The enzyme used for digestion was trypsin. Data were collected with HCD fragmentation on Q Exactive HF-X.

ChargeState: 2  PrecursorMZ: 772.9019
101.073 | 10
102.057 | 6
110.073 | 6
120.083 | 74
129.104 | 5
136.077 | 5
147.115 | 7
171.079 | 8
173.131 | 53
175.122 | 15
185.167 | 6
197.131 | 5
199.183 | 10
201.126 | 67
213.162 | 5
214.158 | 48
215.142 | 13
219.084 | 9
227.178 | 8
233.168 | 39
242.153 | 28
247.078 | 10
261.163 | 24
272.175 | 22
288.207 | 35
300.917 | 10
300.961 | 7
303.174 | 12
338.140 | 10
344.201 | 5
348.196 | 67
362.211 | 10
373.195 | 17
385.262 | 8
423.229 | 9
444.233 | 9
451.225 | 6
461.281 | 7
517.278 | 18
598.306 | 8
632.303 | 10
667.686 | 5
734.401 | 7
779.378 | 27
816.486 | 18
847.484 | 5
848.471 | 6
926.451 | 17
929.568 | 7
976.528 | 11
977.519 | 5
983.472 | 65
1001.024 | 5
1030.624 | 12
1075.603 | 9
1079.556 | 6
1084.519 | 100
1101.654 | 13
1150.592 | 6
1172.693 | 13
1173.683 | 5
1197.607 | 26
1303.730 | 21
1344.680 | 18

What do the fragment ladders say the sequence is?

With a charge of 2+, the precursor at m/z 772.9019 amounts to 1543.789 Da as a neutral molecule.

Here is the y series, read from the C-terminus and starting from water plus a proton (19.018):
y1 175.122: +156.104 = R
y2 288.207: +113.085 = L/I
y4 517.278: +229.071 = a gap (could be D + N, in either order)
y5 632.303: +115.025 = D
y6 779.378: +147.075 = F
y7 926.451: +147.073 = F
y8 983.472: +57.021 = G
y9 1084.519: +101.047 = T
y10 1197.607: +113.088 = L/I
y11 1344.680: +147.073 = F
From the end of the y ladder to the whole peptide (MH+): 200.12 = a gap (could be L/I + S, or T + V, in either order)

b series, N-terminal residue first, counted from a proton (1.007):
b2 201.126: +200.119 = a gap (could be L/I + S, or T + V, in either order)
b3 348.196: +147.070 = F
b4 461.281: +113.085 = L/I

Reading, N- to C-terminus: [200.119 Da]FLTGFFD[229.071 Da]LR (unresolved stretches are given as masses). I and L are not distinguished.

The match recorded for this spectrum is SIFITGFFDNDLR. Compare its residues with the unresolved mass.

Gap 200.119 -> SI (200.116)
Gap 229.071 -> ND (229.070)
The whole peptide comes to 1543.767 Da, against 1543.789 measured.

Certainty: 99%
Fragment ions:
- 120.083: Imm-F
- 173.131: a2
- 175.122: y1
- 197.131: IT-H2O internal
- 201.126: b2
- 215.142: IT internal
- 233.168: IF-CO internal
- 261.163: IF internal
- 288.207: y2
- 344.201: FIT-H2O internal
- 348.196: b3
- 362.211: FIT internal
- 461.281: b4
- 517.278: y4
- 632.303: y5
- 779.378: y6
- 926.451: y7
- 983.472: y8
- 1084.519: y9
- 1197.607: y10
- 1344.680: y11